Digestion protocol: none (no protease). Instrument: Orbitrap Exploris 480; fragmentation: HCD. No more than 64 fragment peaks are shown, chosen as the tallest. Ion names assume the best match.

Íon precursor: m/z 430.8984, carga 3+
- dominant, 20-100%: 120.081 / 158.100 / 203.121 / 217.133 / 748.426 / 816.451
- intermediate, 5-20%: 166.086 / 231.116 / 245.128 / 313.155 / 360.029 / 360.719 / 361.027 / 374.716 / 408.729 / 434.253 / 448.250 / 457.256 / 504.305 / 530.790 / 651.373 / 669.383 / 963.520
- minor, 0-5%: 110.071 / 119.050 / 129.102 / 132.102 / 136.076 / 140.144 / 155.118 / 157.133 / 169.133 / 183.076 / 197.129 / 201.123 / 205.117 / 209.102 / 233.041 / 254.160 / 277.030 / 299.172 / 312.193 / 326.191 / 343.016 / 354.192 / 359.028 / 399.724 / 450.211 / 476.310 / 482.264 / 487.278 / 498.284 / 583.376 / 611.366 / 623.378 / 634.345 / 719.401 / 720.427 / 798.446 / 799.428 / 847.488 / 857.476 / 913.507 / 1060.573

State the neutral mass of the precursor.
1289.673 Da, where the mass equals 3 times (m/z − 1.00728).

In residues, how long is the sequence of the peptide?
The peptide has 10 residues.

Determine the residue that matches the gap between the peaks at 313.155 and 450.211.
The peaks are 137.056 apart, matching histidine (H) with residue mass 137.059.

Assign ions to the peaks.
166.086 -> y1 +F, 313.155 -> y2 +F, 450.211 -> y3 +H, 719.401 -> y5 +RL, 816.451 -> y6 +P, 408.729 -> y6²⁺, 963.520 -> y7 +F, 482.264 -> y7²⁺, 1060.573 -> y8 +P, 530.790 -> y8²⁺, 231.116 -> b2 +MV, 799.428 -> y6-NH3, 203.121 -> a2, 169.133 -> internal-VP-CO, 197.129 -> internal-VP, 217.133 -> internal-PF-CO, 245.128 -> internal-PF, 254.160 -> internal-PR, 498.284 -> internal-PFPR, 504.305 -> internal-PRLH, 611.366 -> internal-PFPRL, 651.373 -> internal-PRLHF, 748.426 -> internal-PFPRLH, 110.071 -> imm(H), 120.081 -> imm(F)

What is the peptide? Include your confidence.
MVPFPRLHFF
Assignment confidence: 99%